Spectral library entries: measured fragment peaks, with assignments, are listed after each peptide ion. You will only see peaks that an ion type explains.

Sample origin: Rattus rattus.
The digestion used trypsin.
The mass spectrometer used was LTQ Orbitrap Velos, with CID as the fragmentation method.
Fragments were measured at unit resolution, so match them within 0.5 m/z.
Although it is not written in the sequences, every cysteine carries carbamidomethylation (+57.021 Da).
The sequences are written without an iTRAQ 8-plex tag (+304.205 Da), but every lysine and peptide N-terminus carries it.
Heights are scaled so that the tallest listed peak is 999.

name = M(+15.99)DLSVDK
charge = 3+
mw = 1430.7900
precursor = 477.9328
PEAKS
283.9,"108" y(2)(2+)
333.3,"239" y(3)(2+)
375.4,"171" b(4)-18(2+)
384.3,"175" b(4)(2+)
433.4,"278" y(5)(2+) or y(1)-18
451.4,"702" y(1)
566.4,"999" y(2)
665.5,"146" y(3)
680.5,"216" b(3)
749.5,"206" b(4)-18
752.5,"188" y(4)
767.5,"171" b(4)
Estimated probability: 90%

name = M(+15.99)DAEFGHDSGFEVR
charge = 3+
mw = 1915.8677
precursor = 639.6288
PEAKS
274.3,"573" y(2)
473.9,"382" y(8)(2+)
502.5,"155" y(9)(2+)
567.3,"370" b(2)
568.3,"91" b(2) 13C
576.0,"494" y(10)(2+)
607.4,"248" y(5)
612.3,"361" b(8)(2+)
656.0,"111" b(9)(2+)
676.1,"576" y(12)(2+)
694.4,"782" y(6)
695.4,"299" y(6) 13C
767.5,"417" b(4)
768.5,"144" b(4) 13C
809.4,"999" y(7)
810.5,"340" y(7) 13C
822.7,"641" b(12)(2+)
914.5,"150" b(5)
946.5,"133" y(8)
971.5,"250" b(6)
972.5,"91" b(6) 13C
1003.5,"176" y(9)
1004.5,"93" y(9) 13C
Estimated probability: 99%